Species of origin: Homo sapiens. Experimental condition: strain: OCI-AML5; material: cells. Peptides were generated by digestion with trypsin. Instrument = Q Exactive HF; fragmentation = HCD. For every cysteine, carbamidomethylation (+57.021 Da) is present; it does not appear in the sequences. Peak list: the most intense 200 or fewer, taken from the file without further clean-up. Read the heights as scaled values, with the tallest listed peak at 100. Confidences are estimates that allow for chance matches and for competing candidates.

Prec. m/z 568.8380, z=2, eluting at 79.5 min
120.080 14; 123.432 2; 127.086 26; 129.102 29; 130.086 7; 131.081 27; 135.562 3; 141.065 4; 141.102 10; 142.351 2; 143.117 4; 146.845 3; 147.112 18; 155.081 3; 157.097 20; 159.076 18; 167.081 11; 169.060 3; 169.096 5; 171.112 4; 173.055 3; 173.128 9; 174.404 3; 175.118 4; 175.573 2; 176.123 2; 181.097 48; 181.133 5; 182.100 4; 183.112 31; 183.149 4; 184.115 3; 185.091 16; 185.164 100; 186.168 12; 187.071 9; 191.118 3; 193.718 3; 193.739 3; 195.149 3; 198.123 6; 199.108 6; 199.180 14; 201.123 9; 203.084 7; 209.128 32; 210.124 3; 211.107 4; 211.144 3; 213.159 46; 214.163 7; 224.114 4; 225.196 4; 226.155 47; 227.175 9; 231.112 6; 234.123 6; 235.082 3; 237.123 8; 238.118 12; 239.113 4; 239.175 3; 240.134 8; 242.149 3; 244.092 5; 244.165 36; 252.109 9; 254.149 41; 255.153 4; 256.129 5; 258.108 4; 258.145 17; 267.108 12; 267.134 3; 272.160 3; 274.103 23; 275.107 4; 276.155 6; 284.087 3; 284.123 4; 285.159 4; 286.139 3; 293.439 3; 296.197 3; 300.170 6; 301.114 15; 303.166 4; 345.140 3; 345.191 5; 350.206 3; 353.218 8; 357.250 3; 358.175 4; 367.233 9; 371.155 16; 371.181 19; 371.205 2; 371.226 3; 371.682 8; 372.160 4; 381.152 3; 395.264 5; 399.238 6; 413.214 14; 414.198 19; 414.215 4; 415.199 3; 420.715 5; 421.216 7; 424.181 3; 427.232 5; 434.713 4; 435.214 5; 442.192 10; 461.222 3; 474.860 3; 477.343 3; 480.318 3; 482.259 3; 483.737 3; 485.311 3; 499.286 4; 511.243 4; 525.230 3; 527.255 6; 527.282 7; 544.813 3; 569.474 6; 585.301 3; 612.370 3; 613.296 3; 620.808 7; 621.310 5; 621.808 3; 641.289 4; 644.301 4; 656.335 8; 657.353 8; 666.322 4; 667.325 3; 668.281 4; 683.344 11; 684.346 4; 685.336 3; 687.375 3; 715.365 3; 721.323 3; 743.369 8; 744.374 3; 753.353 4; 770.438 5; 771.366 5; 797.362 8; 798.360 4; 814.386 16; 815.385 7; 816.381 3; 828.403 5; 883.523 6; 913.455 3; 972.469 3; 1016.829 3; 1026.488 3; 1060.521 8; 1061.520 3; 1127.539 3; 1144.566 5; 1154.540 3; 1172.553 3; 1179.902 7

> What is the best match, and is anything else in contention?
[Delta:H(2)C(2)]-QVLLGDQIPK
Est. probability: 0.90

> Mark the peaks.
a1 = 127.086; y1-H2O = 129.102; y1-NH3 = 130.086; y1 = 147.112; b1 = 155.081; a2 = 226.155; b2-NH3 = 237.123; y2 = 244.165; b2 = 254.149; b2+i = 255.153; b3-NH3 = 350.206; y3 = 357.250; b3 = 367.233; b4 = 480.318; y4 = 485.311; y6 = 657.353; y7 = 770.438; y8 = 883.523

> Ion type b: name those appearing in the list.
b1, b2, b3 and b4.

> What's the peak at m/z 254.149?
m/z 254.149 is due to b2, that is, the first 2 residues (QV), charge 1+.

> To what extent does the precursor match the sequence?
The calculated m/z is 568.8373, so the error is +1.2 ppm.

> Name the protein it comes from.
Proteasome subunit beta type-6 (PSMB6, P28072), residues 221 to 230.